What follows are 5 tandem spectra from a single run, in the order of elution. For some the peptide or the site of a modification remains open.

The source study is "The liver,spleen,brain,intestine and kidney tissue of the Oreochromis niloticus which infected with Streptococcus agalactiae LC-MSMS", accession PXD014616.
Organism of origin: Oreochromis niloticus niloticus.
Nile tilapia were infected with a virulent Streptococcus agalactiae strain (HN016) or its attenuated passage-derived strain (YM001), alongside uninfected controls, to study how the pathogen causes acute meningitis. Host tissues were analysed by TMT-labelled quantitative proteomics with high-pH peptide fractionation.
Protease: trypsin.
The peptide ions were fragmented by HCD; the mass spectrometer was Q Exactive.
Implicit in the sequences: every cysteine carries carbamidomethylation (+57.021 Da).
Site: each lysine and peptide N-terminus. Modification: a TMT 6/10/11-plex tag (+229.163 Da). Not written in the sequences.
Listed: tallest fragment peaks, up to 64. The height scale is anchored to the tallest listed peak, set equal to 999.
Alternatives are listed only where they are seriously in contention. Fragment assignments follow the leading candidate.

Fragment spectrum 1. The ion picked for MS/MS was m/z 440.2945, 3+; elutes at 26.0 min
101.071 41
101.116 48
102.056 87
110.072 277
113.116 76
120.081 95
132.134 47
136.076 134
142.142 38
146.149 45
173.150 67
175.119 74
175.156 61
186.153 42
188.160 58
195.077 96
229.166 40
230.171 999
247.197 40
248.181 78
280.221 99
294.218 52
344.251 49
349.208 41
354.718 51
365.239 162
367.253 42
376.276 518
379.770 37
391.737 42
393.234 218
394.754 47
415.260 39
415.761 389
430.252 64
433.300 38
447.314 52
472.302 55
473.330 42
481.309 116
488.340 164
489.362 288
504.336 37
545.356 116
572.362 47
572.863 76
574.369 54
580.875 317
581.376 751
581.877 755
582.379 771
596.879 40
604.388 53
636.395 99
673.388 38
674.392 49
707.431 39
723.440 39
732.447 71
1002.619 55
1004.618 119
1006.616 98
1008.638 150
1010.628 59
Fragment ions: -
Interpretation: no peptide assigned

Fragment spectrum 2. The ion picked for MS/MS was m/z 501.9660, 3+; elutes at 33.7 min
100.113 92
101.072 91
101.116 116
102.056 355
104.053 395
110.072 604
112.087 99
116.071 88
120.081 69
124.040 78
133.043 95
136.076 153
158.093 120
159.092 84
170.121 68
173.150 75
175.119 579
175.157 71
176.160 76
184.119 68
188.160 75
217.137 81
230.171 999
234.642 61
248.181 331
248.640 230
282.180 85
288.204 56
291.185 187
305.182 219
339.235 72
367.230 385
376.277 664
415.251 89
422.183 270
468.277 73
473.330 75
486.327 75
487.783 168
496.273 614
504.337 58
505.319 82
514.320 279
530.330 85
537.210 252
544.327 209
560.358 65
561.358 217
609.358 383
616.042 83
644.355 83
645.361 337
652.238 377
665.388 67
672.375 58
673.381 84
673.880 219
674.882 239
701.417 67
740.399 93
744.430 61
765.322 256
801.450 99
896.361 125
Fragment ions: -
Interpretation: unidentified

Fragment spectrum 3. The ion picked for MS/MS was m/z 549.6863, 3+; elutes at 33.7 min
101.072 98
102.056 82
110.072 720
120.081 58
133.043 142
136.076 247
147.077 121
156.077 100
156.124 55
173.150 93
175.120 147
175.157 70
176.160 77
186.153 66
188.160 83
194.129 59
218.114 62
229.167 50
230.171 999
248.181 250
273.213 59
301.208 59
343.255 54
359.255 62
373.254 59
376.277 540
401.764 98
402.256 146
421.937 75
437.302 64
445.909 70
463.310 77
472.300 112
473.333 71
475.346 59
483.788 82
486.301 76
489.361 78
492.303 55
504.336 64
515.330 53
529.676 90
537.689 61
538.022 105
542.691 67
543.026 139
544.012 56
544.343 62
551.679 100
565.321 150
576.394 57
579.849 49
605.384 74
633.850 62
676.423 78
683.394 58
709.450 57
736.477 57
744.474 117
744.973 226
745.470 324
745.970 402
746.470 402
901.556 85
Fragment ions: 376.277 = y1, 489.361 = y2, 746.470 = y4, 401.764 = b3^2, 515.330 = b5^2, 579.849 = b6^2, 544.012 = prec-NH3^3, 101.072 = imm Q, 102.056 = imm E, 230.171 = intact tag, 544.343 = prec-NH3^3 M+1
Interpretation: KTNVQELK (confidence 70%)

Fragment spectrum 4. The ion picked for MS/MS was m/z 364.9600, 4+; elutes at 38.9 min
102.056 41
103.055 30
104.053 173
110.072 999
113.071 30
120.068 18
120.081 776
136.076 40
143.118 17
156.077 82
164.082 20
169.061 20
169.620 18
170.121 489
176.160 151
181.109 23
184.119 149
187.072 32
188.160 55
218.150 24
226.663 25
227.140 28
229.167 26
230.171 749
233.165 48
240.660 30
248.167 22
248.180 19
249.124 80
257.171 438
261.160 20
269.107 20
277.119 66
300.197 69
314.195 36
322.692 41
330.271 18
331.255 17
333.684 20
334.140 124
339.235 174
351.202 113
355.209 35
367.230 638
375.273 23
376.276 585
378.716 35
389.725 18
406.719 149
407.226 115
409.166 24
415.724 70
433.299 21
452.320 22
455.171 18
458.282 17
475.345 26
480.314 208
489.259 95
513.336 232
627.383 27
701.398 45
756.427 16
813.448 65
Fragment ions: -
Interpretation: none found

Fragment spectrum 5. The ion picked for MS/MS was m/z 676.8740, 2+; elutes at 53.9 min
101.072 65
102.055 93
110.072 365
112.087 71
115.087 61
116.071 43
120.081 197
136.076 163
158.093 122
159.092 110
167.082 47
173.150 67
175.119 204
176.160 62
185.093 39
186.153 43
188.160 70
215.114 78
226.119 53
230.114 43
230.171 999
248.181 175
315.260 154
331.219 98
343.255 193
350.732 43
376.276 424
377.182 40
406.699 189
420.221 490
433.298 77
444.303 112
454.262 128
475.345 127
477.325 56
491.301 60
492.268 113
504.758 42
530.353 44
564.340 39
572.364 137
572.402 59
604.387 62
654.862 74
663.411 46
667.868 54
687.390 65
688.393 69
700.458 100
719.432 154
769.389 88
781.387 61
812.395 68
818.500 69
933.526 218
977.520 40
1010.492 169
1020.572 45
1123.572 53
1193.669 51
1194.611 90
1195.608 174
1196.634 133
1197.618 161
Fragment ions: 175.119 = y1, 420.221 = y4, 781.387 = y7, 1010.492 = y9, 343.255 = b1, 444.303 = b2, 572.364 = b3, 719.432 = b4, 818.500 = b5, 933.526 = b6, 158.093 = y1-NH3, 215.114 = y2-NH3, 315.260 = a1, 667.868 = prec-H2O^2, 377.182 = int(TQF), 101.072 = imm Q, 112.087 = imm R-NH3, 120.081 = imm F, 230.171 = intact tag
Interpretation: LTQFVDSTGR (confidence 90%)
Calculated monoisotopic mass: 1351.7299 Da; Explained intensity: 46%; Bonds covered: 7 of 9